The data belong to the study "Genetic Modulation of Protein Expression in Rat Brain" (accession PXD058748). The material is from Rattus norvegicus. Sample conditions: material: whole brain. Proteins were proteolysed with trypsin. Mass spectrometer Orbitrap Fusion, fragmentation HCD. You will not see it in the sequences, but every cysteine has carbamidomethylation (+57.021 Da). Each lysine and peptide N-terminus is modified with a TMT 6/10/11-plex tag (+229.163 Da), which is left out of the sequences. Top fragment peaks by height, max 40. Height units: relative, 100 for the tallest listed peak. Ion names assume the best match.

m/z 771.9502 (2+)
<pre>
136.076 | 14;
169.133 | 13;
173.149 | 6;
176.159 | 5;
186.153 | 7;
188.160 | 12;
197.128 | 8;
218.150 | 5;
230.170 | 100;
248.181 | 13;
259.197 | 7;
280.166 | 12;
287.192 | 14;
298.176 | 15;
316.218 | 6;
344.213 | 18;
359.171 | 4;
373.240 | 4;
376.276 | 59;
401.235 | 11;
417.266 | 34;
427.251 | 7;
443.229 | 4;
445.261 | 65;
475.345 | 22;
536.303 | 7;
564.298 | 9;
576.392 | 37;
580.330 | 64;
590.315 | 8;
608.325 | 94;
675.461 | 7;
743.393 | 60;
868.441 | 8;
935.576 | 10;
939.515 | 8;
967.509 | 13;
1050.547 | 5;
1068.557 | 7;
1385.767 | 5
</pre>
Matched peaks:
mz,ion
376.276,y1
475.345,y2
576.392,y3
675.461,y4
935.576,y6
287.192,b1
344.213,b2
445.261,b3
608.325,b4
868.441,b6
967.509,b7
1068.557,b8
427.251,b3-18
590.315,b4-18
1050.547,b8-18
259.197,a1
316.218,a2
417.266,a3
580.330,a4
939.515,a7
169.133,PV-28 internal
197.128,PV internal
280.166,PVT-18 internal
298.176,PVT internal
136.076,Imm-Y
230.170,intact tag
Potential peptides:
#1 GGTYYPVTVK - 98%
Mods: only the fixed ones
Bonds covered: 8 of 9
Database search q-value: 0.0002
Protein match: Methylcrotonoyl-CoA carboxylase beta chain, mitochondrial (Mccc2, Q5XIT9)
Position in protein: 142-151
Species: Rattus norvegicus
Order taken from the database: Y5-P6